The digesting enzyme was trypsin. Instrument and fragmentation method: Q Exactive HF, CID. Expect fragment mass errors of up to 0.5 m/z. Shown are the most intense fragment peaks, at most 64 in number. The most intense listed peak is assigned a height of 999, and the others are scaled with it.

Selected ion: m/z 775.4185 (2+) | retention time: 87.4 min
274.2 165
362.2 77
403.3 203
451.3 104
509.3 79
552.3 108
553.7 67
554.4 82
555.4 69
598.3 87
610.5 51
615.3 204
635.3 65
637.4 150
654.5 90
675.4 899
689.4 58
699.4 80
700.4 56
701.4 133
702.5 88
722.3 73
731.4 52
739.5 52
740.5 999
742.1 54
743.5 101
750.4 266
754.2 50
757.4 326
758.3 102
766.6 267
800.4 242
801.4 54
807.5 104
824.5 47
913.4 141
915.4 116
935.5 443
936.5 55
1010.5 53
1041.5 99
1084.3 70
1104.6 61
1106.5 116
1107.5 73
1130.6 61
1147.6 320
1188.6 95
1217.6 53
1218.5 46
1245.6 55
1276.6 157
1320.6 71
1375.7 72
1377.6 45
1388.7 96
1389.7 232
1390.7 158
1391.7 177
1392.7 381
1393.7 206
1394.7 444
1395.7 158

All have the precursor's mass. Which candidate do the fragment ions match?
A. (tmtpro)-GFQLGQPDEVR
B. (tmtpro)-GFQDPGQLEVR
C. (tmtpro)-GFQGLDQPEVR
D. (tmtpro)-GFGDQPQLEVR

Result: A, (tmtpro)-GFQLGQPDEVR.

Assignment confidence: near certain
Explained peaks:
m/z 274.2: y2
m/z 362.2: b1
m/z 403.3: y3
m/z 509.3: b2
m/z 598.3: y5-17
m/z 615.3: y5
m/z 637.4: b3
m/z 722.3: a4
m/z 743.5: y6
m/z 750.4: b4
m/z 766.6: precursor-18(2+)
m/z 800.4: y7
m/z 801.4: y7 isotope
m/z 807.5: b5
m/z 913.4: y8
m/z 935.5: b6
m/z 936.5: b6 isotope
m/z 1041.5: y9
m/z 1130.6: b8-17
m/z 1147.6: b8
m/z 1188.6: y10
m/z 1276.6: b9
m/z 1375.7: b10